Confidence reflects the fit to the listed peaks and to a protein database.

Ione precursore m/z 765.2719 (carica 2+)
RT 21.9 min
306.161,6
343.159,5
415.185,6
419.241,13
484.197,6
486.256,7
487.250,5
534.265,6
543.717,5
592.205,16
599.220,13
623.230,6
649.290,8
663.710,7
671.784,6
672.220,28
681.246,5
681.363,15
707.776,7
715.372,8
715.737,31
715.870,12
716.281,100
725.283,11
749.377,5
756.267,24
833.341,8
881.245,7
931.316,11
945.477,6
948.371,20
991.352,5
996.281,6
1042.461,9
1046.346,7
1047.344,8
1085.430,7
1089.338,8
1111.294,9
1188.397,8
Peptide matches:
* VSC(cam)HDS(ph)DDDIMR	0.99
Calculated monoisotopic mass: 1528.5324 Da
Error: -2.0 ppm
Share of listed intensity explained: 72%
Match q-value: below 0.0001
Protein: Nucleolar protein 8 (NOL8, Q76FK4)
Protein positions: 360-371
Assigned peaks: {"306.16": "y2+", "419.24": "y3+", "484.20": "b4+", "534.27": "y4+", "592.21": "y9++", "599.22": "b5+", "623.23": "y10-H3PO4++", "649.29": "y5+", "663.71": "y10-NH3++", "672.22": "y10++", "715.74": "y11++", "716.28": "parent-H3PO4++", "756.27": "parent-H2O++", "833.34": "y7-H3PO4+", "881.25": "b7+", "931.32": "y7+", "948.37": "y8-H3PO4+", "996.28": "b8+", "1046.35": "y8+", "1047.34": "y8+ iso1", "1085.43": "y9-H3PO4+", "1111.29": "b9+"}

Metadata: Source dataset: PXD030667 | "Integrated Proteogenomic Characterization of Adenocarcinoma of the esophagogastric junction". The sample derives from Homo sapiens. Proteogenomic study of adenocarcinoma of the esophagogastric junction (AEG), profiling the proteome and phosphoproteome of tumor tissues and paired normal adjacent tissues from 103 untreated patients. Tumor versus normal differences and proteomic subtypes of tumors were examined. Proteolysis: trypsin. The mass spectrometer used for acquisition was autoflex.